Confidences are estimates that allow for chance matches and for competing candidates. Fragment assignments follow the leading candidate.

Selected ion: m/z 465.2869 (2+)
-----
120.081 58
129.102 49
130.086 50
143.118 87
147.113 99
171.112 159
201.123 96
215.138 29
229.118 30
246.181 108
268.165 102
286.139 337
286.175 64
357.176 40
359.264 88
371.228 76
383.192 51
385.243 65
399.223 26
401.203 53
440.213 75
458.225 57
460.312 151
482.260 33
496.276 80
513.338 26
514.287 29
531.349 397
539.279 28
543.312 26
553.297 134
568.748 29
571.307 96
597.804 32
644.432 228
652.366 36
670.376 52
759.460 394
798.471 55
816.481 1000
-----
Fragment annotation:
m/z 816.481: y8
m/z 531.349: y5
m/z 759.460: y7
m/z 286.139: b3
m/z 644.432: y6
m/z 171.112: b2
m/z 460.312: y4
m/z 553.297: b6-H2O
m/z 246.181: y2
m/z 268.165: internal-IAT-H2O
m/z 147.113: y1
m/z 201.123: internal-DI-CO
m/z 571.307: b6
m/z 359.264: y3
m/z 143.118: a2
m/z 371.228: y7-H2O++
m/z 385.243: internal-ATLV
m/z 286.175: internal-IAT
m/z 798.471: y8-H2O
m/z 401.203: internal-DIAT
m/z 130.086: y1-NH3
m/z 129.102: y1-H2O
m/z 357.176: internal-GDIA
m/z 229.118: internal-DI
m/z 215.138: internal-TL
m/z 543.312: a6
m/z 513.338: y5-H2O
m/z 399.223: b4
Peptide call: LGDIATLVK (confidence 99%)
Molecular formula: C42H76N10O13; Precursor mass error: -0.1 ppm; Backbone bonds with an ion: 8 of 8; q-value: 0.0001; Observed mass: 928.559 Da

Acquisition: Organism: Staphylococcus aureus. Insoluble protein fraction digested with trypsin by microwave-assisted digestion (60°C, 30 min), dried, dissolved in 0.1% formic acid; nanoAcquity UPLC coupled to Q Exactive, HCD fragmentation. Sample conditions: extract: insoluble protein fraction, trypsin digest. Protein cleavage by trypsin. Acquisition instrument: Q Exactive.